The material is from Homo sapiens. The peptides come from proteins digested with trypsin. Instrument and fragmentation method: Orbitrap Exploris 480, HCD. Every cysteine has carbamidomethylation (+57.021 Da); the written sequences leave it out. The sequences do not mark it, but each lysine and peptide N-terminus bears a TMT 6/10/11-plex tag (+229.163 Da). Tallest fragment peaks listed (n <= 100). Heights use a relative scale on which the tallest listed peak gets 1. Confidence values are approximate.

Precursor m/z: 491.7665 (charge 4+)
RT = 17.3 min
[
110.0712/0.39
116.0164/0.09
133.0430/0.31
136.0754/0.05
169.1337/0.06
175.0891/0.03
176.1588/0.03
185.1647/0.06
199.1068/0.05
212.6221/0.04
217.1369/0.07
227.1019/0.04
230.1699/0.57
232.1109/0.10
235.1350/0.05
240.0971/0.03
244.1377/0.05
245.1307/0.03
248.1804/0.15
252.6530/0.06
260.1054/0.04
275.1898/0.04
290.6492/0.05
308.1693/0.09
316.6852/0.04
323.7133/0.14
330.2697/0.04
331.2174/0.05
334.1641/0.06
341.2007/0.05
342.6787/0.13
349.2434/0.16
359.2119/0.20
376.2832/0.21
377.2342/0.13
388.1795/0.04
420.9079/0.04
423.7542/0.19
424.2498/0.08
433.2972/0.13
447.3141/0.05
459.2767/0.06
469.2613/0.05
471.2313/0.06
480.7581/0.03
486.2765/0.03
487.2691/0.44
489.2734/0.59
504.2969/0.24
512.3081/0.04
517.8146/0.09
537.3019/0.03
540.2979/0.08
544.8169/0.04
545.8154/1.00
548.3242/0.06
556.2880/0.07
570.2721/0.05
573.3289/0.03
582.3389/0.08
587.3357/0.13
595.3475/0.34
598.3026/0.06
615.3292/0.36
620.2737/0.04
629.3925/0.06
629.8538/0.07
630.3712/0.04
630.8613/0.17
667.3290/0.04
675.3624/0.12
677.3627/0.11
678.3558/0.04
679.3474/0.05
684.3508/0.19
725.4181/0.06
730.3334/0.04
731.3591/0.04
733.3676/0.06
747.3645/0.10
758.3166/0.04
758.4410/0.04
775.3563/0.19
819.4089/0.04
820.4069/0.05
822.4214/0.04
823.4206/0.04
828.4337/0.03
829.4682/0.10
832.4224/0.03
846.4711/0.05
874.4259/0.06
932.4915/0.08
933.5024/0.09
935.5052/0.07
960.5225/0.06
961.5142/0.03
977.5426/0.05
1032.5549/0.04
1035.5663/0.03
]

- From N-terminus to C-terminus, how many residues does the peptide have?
  Number of residues: 12.

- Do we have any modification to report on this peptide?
  No modifications to list.

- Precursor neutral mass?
  Subtract 1.00728 from the m/z and multiply the result by 4: 1963.037 Da.

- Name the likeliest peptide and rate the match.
  EQQCVIMAENRK, 99%

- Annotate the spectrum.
  y7^2 545.82 | y6^2 489.27 | cleaved tag 230.17 | b2 487.27 | b3 615.33 | y8^2 595.35 | imm. C(cam) 133.04 | b1 359.21 | y5^2 423.75 | b4 775.36 | y3^2 323.71 | a3 587.34 | y9^2 675.36 | internal-CV-28 232.11 | y5-17 829.47 | a4 747.36 | internal-IM-28 217.14 | b3-17 598.30 | internal-AENR 471.23 | b5 874.43 | a2 459.28 | y6-17 960.52 | y3-17 629.39 | b2-18 469.26 | a1 331.22 | y6 977.54 | y4-17 758.44 | internal-CV 260.11 | y7-17^2 537.30 | internal-IM 245.13 | y6-17^2 480.76